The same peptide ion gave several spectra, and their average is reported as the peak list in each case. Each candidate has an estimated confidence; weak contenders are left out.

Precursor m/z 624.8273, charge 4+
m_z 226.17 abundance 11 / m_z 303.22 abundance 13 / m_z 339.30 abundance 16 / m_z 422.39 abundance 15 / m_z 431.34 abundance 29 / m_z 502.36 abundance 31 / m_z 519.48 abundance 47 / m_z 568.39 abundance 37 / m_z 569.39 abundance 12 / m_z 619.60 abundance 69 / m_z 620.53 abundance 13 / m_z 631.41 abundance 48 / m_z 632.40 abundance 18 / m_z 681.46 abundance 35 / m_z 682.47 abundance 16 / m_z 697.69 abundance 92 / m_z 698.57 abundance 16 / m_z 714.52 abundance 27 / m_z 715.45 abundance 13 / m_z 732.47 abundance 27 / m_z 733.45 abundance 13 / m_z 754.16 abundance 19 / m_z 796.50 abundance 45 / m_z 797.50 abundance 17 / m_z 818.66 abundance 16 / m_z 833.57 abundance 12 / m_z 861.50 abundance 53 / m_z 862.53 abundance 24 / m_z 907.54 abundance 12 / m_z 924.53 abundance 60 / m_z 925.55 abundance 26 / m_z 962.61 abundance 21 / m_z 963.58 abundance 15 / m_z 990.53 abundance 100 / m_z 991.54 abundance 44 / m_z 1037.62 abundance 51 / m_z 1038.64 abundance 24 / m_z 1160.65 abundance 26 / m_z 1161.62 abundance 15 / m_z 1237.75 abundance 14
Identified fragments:
303.22	y2 +QR
431.34	y3 +Q
568.39	y4 +H
681.46	y5 +L
796.50	y6 +D
924.53	y7 +Q
1037.62	y8 +L
519.48	y8^2+
1237.75	y10 +SI
619.60	y10^2+
697.69	y12^2+ +GV
754.16	y13^2+ +L
818.66	y14^2+ +E
502.36	b4
631.41	b5 +E
732.47	b6 +T
861.50	b7 +E
990.53	b8 +E
1160.65	b10 +LG
907.54	y7-NH3
714.52	b6-H2O
569.39	y4 M+1
632.40	b5 M+1
682.47	y5 M+1
733.45	b6 M+1
797.50	y6 M+1
862.53	b7 M+1
925.55	y7 M+1
991.54	b8 M+1
1038.64	y8 M+1
1161.62	b10 M+1
Candidate peptides:
1. RTMLETEELGVSILQDLHQQR (0.99)
Mods: none | Calculated monoisotopic mass: 2495.2802 Da | Intensity explained: 89% | Residues the ladder does not order: R1-L4, S12-I13, Q20-R21

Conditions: Derived from Zea mays. MS/MS fragmentation: HCD. Low-resolution MS/MS; allow 0.5 m/z on fragment masses.